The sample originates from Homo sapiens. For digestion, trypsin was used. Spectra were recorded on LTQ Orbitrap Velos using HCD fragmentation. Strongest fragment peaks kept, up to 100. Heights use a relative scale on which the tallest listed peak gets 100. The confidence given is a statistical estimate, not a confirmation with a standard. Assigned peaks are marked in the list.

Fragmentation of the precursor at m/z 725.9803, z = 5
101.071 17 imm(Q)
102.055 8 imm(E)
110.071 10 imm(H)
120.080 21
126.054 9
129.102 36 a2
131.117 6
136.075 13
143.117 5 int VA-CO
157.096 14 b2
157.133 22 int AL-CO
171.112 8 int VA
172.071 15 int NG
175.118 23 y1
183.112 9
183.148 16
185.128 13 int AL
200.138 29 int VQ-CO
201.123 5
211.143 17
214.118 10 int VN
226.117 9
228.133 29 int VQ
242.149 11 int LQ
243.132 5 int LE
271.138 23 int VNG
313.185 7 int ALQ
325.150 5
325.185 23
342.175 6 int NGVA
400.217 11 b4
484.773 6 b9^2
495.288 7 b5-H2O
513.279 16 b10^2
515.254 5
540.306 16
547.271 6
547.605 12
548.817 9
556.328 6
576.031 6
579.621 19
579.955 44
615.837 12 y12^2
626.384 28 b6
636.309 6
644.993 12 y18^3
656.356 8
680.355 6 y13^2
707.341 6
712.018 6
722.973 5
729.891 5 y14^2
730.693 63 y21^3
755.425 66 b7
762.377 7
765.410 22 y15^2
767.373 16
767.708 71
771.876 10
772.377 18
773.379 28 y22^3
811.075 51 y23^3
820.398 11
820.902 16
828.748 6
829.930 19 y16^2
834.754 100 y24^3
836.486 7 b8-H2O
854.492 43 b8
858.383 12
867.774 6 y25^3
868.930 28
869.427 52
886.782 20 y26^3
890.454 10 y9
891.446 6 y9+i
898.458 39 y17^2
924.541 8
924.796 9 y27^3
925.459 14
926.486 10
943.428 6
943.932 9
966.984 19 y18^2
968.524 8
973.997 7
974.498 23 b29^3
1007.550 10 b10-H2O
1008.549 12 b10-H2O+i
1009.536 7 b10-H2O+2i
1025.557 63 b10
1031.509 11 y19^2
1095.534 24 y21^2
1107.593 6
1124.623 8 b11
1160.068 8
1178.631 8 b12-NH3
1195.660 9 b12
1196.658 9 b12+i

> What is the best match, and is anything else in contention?
VGDKLLEVNGVALQGAEHHEAVEALRGAGTAVQMR, 99%

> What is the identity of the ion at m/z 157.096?
The signal at m/z 157.096 is annotated b2: the first 2 residues (VG), charge 1+.

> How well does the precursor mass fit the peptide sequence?
Calculated m/z: 725.9832; error: -4.0 ppm.